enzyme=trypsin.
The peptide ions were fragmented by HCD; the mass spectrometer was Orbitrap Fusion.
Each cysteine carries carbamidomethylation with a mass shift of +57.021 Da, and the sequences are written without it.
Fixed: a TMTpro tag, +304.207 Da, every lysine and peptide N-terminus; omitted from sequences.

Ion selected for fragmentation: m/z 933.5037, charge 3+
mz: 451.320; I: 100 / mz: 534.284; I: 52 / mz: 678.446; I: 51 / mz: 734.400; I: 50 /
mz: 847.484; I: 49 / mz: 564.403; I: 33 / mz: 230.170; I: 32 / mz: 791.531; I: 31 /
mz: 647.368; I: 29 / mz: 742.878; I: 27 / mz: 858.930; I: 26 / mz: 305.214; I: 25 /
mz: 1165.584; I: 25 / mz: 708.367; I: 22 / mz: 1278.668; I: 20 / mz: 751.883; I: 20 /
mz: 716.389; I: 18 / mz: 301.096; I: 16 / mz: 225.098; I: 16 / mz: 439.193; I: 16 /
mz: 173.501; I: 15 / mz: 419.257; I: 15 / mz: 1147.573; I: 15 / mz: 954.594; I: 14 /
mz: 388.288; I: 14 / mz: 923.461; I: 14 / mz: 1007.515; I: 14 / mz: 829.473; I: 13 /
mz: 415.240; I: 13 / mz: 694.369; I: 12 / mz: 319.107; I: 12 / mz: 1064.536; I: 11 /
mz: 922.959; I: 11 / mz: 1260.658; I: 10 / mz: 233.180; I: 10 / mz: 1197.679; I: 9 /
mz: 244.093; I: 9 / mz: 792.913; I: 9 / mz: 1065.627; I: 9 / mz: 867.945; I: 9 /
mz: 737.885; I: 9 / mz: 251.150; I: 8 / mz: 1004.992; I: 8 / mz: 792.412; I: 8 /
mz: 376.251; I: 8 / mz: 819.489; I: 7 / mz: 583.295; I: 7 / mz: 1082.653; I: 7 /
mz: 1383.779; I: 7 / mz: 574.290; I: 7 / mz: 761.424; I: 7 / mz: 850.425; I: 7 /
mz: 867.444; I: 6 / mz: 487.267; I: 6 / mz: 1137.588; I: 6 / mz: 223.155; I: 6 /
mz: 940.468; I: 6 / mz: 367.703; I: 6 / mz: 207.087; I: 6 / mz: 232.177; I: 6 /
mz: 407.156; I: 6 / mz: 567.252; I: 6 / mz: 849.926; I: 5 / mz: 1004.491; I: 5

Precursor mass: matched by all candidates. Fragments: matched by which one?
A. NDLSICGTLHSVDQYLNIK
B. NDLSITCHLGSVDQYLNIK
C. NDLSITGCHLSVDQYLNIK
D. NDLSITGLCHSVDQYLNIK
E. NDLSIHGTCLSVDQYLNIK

Choice A (NDLSICGTLHSVDQYLNIK).

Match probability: 99%
Explained peaks:
* 207.087 = int HS-18
* 223.155 = int LH-28
* 225.098 = int HS
* 244.093 = int DQ
* 251.150 = int LH
* 301.096 = int CGT-18
* 305.214 = intact tag
* 319.107 = int CGT
* 407.156 = int DQY
* 419.257 = b1
* 439.193 = int HSVD
* 451.320 = y1
* 534.284 = b2
* 564.403 = y2
* 647.368 = b3
* 678.446 = y3
* 708.367 = b10^2
* 716.389 = b4-18
* 734.400 = b4
* 742.878 = b11-18^2
* 751.883 = b11^2
* 791.531 = y4
* 792.412 = b12-18^2
* 792.913 = b12-18^2 iso1
* 819.489 = a5
* 829.473 = b5-18
* 847.484 = b5
* 849.926 = b13-18^2
* 850.425 = b13-17^2
* 858.930 = b13^2
* 922.959 = b14^2
* 923.461 = b14^2 iso1
* 954.594 = y5
* 1004.491 = b15^2
* 1004.992 = b15^2 iso1
* 1007.515 = b6
* 1064.536 = b7
* 1065.627 = y6-17
* 1082.653 = y6
* 1137.588 = a8
* 1147.573 = b8-18
* 1165.584 = b8
* 1197.679 = y7
* 1260.658 = b9-18
* 1278.668 = b9
* 1383.779 = y9